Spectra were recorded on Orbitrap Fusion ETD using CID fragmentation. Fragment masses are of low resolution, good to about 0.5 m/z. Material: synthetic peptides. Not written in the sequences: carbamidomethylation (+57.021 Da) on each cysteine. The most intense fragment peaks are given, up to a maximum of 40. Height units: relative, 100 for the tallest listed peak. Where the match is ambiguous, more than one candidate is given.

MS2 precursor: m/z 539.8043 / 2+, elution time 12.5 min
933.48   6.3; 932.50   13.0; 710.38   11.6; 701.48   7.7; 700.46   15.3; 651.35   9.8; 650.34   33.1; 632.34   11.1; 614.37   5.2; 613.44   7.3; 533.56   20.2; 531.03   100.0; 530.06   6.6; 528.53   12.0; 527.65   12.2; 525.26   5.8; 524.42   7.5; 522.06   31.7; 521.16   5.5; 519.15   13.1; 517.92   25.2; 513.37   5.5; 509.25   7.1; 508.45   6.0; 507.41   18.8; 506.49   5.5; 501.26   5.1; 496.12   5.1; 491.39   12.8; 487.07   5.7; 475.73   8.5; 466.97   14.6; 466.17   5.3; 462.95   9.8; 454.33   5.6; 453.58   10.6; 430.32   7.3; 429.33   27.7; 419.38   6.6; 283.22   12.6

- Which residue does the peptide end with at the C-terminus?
  That is lysine (K).

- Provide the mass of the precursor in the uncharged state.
  1077.594 Da; that is (m/z − 1.00728) times 2.

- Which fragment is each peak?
  429.33 [y4], 613.44 [y6 +AL], 700.46 [y7 +S], 419.38 [y8++ +H], 462.95 [y9++ +S], 491.39 [y10++ +G], 466.17 [b5], 650.34 [b7 +AL], 932.50 [b10 +PGK], 466.97 [b10++], 524.42 [y5-H2O], 632.34 [b7-H2O], 509.25 [a6], 531.03 [precursor-H2O++], 430.32 [y4 isotope], 651.35 [b7 isotope], 701.48 [y7 isotope], 933.48 [b10 isotope]

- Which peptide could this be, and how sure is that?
  1. PGSHSALPGKK 99%

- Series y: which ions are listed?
  y4, y6, y7, y8, y9 and y10.

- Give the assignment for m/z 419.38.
  m/z 419.38 is due to y8++, that is, the last 8 residues (HSALPGKK), charge 2+.

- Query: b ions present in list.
  b5, b7 and b10.